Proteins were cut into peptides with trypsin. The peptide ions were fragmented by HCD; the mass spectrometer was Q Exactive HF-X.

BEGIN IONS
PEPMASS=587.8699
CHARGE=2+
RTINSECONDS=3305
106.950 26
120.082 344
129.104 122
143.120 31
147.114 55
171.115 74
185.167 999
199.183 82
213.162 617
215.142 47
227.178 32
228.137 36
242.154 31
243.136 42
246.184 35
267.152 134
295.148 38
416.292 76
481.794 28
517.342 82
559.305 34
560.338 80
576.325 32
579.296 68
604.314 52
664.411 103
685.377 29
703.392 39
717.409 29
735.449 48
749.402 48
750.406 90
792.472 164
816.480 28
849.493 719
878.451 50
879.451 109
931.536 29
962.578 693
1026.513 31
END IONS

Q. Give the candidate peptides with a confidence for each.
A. VIIGGAFTGLVK - 99%

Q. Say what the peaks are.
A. {"y1 +K": 147.114, "y2 +V": 246.184, "y4 +GL": 416.292, "y5 +T": 517.342, "y6 +F": 664.411, "y7 +A": 735.449, "y8 +G": 792.472, "y9 +G": 849.493, "y10 +I": 962.578, "y10(2+)": 481.794, "b2 +VI": 213.162, "y1-18": 129.104, "a2": 185.167, "internal-IG-28": 143.120, "internal-IG": 171.115, "internal-II-28": 199.183, "internal-II": 227.178, "internal-IGG": 228.137, "imm(F)": 120.082}

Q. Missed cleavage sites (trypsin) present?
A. None.

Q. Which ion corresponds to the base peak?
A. The m/z 185.167 peak is a2, meaning the first 2 residues (VI), charge 1+, minus CO.